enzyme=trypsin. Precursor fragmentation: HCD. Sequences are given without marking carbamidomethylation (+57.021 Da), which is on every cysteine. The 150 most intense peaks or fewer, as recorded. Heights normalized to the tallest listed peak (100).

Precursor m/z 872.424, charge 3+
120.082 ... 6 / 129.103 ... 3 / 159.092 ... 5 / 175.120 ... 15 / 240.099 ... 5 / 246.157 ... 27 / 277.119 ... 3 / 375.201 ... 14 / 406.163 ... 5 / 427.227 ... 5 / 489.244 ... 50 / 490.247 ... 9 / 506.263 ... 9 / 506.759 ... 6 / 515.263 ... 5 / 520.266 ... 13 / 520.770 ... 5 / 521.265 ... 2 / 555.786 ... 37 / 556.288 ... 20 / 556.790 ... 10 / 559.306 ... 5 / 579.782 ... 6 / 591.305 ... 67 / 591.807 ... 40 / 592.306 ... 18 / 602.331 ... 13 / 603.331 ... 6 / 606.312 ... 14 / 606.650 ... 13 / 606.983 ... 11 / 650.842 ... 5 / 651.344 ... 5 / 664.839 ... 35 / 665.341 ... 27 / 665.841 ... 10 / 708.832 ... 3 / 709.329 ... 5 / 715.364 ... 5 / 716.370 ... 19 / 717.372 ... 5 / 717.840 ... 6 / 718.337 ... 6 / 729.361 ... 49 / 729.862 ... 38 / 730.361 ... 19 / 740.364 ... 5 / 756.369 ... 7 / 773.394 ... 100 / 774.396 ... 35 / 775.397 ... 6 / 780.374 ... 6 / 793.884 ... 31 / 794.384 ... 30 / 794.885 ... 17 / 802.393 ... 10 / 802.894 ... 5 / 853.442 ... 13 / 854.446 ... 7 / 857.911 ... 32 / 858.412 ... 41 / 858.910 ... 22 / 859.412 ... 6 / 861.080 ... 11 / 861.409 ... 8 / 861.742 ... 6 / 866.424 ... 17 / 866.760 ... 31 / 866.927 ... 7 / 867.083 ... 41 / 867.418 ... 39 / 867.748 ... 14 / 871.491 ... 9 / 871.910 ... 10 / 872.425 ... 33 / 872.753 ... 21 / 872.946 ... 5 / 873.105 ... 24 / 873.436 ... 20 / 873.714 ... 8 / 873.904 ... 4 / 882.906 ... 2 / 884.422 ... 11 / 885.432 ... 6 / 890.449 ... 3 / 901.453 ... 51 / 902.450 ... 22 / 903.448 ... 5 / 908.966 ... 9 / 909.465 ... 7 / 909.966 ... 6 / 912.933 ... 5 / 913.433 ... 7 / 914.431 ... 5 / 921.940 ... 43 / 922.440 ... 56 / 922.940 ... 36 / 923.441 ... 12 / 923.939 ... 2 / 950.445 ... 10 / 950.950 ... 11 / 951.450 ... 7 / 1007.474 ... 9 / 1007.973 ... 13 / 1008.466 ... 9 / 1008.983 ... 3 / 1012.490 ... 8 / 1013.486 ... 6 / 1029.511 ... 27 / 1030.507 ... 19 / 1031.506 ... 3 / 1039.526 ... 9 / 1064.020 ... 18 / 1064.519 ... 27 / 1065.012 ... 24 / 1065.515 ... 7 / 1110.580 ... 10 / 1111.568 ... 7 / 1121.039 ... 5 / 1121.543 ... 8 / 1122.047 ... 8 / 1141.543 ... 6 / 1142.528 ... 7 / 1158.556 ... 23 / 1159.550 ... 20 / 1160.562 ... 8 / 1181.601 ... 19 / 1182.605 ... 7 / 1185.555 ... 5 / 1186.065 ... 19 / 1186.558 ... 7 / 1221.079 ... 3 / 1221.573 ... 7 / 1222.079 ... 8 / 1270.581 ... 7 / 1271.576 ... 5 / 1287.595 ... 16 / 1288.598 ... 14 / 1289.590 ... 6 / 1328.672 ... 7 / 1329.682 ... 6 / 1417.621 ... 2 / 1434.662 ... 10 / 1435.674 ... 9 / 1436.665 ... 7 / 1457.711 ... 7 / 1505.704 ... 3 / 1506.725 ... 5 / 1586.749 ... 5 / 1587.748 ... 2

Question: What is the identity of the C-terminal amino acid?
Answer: Arginine, R.

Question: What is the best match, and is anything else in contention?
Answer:
  KPM[Oxidation]VHMLWAAFEEQQGNINEAR - probable
  KPMVHM[Oxidation]LWAAFEEQQGNINEAR - unlikely
Same sequence; the site is what is uncertain.

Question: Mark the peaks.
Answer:
| m/z | ion |
|---|---|
| 120.082 | imm F |
| 159.092 | imm W |
| 175.120 | y1 |
| 246.157 | y2 |
| 277.119 | internal FE |
| 375.201 | y3 |
| 406.163 | internal FEE |
| 427.227 | b7++ |
| 489.244 | y4 |
| 490.247 | y4 isotope |
| 515.263 | y9++ |
| 520.266 | b8++ |
| 520.770 | b8++ isotope |
| 555.786 | b9++ |
| 556.288 | b9++ isotope |
| 556.790 | b9++ 2nd isotope |
| 579.782 | y10++ |
| 591.305 | b10++ |
| 591.807 | b10++ isotope |
| 592.306 | b10++ 2nd isotope |
| 602.331 | y5 |
| 603.331 | y5 isotope |
| 664.839 | b11++ |
| 665.341 | b11++ isotope |
| 665.841 | b11++ 2nd isotope |
| 708.832 | y12-H2O++ |
| 709.329 | y12-NH3++ |
| 716.370 | y6 |
| 717.372 | y6 isotope |
| 717.840 | y12++ |
| 718.337 | y12++ isotope |
| 729.361 | b12++ |
| 729.862 | b12++ isotope |
| 730.361 | b12++ 2nd isotope |
| 740.364 | b6 |
| 756.369 | y7-NH3 |
| 773.394 | y7 |
| 774.396 | y7 isotope |
| 775.397 | y7 2nd isotope |
| 793.884 | b13++ |
| 794.384 | b13++ isotope |
| 794.885 | b13++ 2nd isotope |
| 853.442 | b7 |
| 854.446 | b7 isotope |
| 857.911 | b14++ |
| 858.412 | b14++ isotope |
| 858.910 | b14++ 2nd isotope |
| 859.412 | b14++ 3rd isotope |
| 866.424 | precursor-H2O+++ |
| 866.760 | precursor-H2O+++ isotope |
| 872.425 | precursor+++ |
| 872.753 | precursor+++ isotope |
| 884.422 | y8-NH3 |
| 885.432 | y8-NH3 isotope |
| 901.453 | y8 |
| 902.450 | y8 isotope |
| 903.448 | y8 2nd isotope |
| 912.933 | b15-H2O++ |
| 913.433 | b15-NH3++ |
| 921.940 | b15++ |
| 922.440 | b15++ isotope |
| 922.940 | b15++ 2nd isotope |
| 923.441 | b15++ 3rd isotope |
| 950.445 | b16++ |
| 950.950 | b16++ isotope |
| 951.450 | b16++ 2nd isotope |
| 1007.474 | b17++ |
| 1007.973 | b17++ isotope |
| 1008.466 | b17++ 2nd isotope |
| 1012.490 | y9-NH3 |
| 1013.486 | y9-NH3 isotope |
| 1029.511 | y9 |
| 1030.507 | y9 isotope |
| 1031.506 | y9 2nd isotope |
| 1039.526 | b8 |
| 1064.020 | b18++ |
| 1064.519 | b18++ isotope |
| 1065.012 | b18++ 2nd isotope |
| 1065.515 | b18++ 3rd isotope |
| 1121.039 | b19++ |
| 1121.543 | b19++ isotope |
| 1122.047 | b19++ 2nd isotope |
| 1158.556 | y10 |
| 1159.550 | y10 isotope |
| 1160.562 | y10 2nd isotope |
| 1181.601 | b10 |
| 1182.605 | b10 isotope |
| 1185.555 | b20++ |
| 1221.079 | b21++ |
| 1221.573 | b21++ isotope |
| 1222.079 | b21++ 2nd isotope |
| 1270.581 | y11-NH3 |
| 1271.576 | y11-NH3 isotope |
| 1287.595 | y11 |
| 1288.598 | y11 isotope |
| 1289.590 | y11 2nd isotope |
| 1328.672 | b11 |
| 1329.682 | b11 isotope |
| 1434.662 | y12 |
| 1435.674 | y12 isotope |
| 1436.665 | y12 2nd isotope |
| 1457.711 | b12 |
| 1505.704 | y13 |
| 1586.749 | b13 |
| 1587.748 | b13 isotope |

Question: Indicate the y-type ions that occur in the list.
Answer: y1, y2, y3, y4, y5, y6, y7, y8, y9, y10, y11, y12 and y13.

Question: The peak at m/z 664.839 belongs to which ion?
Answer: m/z 664.839 is b11++: the first 11 residues (KPMVHMLWAAF), charge 2+.